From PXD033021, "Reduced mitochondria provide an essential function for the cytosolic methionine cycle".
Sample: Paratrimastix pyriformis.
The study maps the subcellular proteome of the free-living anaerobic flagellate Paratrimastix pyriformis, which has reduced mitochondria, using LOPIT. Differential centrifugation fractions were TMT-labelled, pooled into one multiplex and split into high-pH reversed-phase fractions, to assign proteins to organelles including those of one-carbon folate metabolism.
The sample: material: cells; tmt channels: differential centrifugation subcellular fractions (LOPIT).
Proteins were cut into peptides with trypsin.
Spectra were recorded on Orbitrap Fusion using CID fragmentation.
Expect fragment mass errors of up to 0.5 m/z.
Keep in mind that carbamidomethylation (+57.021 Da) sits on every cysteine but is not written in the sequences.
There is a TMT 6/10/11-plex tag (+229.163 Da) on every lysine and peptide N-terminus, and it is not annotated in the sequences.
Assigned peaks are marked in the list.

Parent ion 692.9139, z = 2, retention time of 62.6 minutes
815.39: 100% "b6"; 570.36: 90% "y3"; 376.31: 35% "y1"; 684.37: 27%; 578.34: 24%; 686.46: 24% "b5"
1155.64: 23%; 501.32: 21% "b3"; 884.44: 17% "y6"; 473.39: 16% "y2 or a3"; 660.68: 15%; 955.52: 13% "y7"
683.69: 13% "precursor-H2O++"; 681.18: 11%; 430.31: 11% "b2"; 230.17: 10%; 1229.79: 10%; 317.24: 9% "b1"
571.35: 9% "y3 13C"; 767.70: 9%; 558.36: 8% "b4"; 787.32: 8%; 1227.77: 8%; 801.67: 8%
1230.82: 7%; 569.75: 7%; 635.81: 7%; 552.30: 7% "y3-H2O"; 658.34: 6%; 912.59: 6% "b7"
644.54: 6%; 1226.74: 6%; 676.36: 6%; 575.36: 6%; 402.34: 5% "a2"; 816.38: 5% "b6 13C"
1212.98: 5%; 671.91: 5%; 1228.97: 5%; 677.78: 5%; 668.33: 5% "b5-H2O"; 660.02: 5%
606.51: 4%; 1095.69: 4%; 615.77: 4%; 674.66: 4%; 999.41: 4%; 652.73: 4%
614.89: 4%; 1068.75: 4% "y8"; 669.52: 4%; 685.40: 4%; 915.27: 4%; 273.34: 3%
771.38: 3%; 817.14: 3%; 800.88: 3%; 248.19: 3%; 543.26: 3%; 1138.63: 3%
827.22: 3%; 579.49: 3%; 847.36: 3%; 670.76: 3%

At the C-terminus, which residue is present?
K, that is, lysine.

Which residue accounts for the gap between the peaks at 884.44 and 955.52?
A difference of 71.08 is observed; it matches alanine (A), residue mass 71.04.

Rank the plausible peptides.
SLAGQEPPK, 0.99

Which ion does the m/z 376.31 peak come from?
You are looking at y1 at m/z 376.31, which corresponds to the last residue (K), charge 1+.

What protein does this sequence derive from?
B box-type domain-containing protein (PAPYR_3762, A0ABQ8ULH0), residues 22 to 30.

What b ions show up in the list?
b1, b2, b3, b4, b5, b6 and b7.